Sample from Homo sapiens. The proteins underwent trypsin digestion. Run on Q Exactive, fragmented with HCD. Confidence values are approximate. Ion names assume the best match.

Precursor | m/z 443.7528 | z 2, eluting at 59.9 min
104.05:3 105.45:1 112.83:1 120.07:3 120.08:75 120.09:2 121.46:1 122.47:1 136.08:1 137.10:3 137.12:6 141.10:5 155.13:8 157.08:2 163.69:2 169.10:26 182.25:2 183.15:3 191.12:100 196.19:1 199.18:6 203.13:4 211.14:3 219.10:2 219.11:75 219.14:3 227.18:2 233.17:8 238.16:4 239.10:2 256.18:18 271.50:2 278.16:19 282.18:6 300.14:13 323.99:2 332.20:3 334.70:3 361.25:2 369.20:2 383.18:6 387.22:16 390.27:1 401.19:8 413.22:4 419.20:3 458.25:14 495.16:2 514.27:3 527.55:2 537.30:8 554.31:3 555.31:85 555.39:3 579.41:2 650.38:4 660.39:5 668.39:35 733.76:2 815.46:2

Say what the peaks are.
| m/z | ion |
|---|---|
| 191.12 | a2 |
| 555.31 | y5 |
| 219.11 | b2 |
| 120.08 | immonium F |
| 668.39 | y6 |
| 169.10 | int. PA |
| 278.16 | y5 2+ |
| 256.18 | y2 |
| 387.22 | y3 |
| 458.25 | y4 |
| 300.14 | int. PAM |
| 537.30 | y5-H2O |
| 155.13 | y1 |
| 401.19 | int. PAMT |
| 137.12 | y1-H2O |
| 282.18 | int. LPA |
| 141.10 | int. PA-CO |
| 650.38 | y6-H2O |
| 238.16 | y2-H2O |
| 413.22 | int. LPAM |
| 183.15 | int. LP-CO |
| 334.70 | y6 2+ |
| 211.14 | int. LP |
| 332.20 | b3 |
| 104.05 | immonium M |
| 815.46 | y7 |
| 369.20 | y3-H2O |

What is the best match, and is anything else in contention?
AFLPAMTK[Label:13C(6)15N(2)] (firm)

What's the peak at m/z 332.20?
The ion at m/z 332.20 is b3, corresponding to the first 3 residues (AFL), charge 1+.

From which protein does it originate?
Estradiol 17-beta-dehydrogenase 11 (HSD17B11, Q8NBQ5), residues 154 to 161.

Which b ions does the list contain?
b2 and b3.